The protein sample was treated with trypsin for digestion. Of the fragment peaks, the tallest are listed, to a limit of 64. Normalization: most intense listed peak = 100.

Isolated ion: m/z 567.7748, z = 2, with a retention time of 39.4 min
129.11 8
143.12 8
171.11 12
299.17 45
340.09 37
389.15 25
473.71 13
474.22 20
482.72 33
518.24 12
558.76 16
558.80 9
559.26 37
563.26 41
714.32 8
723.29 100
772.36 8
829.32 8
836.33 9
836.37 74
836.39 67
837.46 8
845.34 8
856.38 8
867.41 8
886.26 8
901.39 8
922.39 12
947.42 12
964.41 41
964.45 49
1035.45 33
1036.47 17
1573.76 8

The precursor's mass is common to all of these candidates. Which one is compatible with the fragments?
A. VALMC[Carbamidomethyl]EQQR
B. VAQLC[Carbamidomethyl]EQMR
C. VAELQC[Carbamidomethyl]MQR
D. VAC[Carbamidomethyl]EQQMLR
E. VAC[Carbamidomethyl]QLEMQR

VAQLC[Carbamidomethyl]EQMR (B). b and y ions matched: 4 for A, 8 for B, 4 for C, 4 for D and 5 for E.

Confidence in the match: 0.99
Labelled peaks: 563.26 is y4, 723.29 is y5, 836.37 is y6, 964.45 is y7, 482.72 is y7++, 518.24 is y8++, 171.11 is b2, 299.17 is b3, 947.42 is y7-NH3, 473.71 is y7-H2O++, 143.12 is a2, 558.76 is precursor-H2O++, 559.26 is precursor-NH3++, 389.15 is EQM internal